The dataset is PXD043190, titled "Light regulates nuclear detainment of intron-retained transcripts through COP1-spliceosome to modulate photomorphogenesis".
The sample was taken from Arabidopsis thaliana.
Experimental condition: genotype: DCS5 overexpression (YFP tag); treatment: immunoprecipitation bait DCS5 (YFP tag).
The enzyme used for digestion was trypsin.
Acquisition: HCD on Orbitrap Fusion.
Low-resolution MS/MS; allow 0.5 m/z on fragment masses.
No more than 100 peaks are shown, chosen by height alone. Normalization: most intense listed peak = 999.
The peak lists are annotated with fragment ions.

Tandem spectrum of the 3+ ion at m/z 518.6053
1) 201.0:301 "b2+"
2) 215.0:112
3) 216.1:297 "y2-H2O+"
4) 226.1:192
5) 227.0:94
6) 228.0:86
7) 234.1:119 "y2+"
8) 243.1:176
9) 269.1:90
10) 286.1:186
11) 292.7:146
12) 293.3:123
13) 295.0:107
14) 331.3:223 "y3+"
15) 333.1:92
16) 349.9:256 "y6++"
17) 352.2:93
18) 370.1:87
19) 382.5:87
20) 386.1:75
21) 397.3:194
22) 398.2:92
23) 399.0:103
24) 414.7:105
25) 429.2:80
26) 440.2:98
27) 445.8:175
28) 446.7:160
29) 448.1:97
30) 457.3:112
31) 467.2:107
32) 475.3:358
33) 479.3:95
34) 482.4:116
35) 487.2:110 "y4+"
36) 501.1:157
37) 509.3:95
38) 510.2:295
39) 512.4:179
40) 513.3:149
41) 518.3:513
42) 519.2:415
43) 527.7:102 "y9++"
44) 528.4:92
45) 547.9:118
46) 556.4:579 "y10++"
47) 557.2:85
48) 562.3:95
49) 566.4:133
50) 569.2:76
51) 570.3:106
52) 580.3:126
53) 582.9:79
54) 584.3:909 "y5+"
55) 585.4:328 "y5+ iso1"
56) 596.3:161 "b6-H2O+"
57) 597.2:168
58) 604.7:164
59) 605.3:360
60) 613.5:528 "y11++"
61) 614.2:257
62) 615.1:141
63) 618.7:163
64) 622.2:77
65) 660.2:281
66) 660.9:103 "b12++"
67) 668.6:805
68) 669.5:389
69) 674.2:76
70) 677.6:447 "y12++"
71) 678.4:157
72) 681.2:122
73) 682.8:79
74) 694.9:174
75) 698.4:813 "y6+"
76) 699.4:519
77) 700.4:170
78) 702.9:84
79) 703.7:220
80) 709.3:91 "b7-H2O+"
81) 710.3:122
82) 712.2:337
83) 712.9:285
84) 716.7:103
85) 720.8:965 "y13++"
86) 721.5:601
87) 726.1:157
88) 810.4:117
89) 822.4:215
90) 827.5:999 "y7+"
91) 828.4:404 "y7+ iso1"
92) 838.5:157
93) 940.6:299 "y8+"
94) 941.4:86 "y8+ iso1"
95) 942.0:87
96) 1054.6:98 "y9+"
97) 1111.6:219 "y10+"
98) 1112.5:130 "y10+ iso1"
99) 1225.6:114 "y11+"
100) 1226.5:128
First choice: LSQNGNIENPRPSK
Certainty: almost certain
Elemental formula: C64H108N22O23 | Precursor mass error: -1.1 ppm | Share of listed intensity explained: 40% | Source protein: Allene oxide cyclase 2, chloroplastic (AOC2, Q9LS02) | Residues: 67-80 | Organism: Arabidopsis thaliana | Observed mass: 1552.794 Da | Peptide ends: one end was not made by the enzyme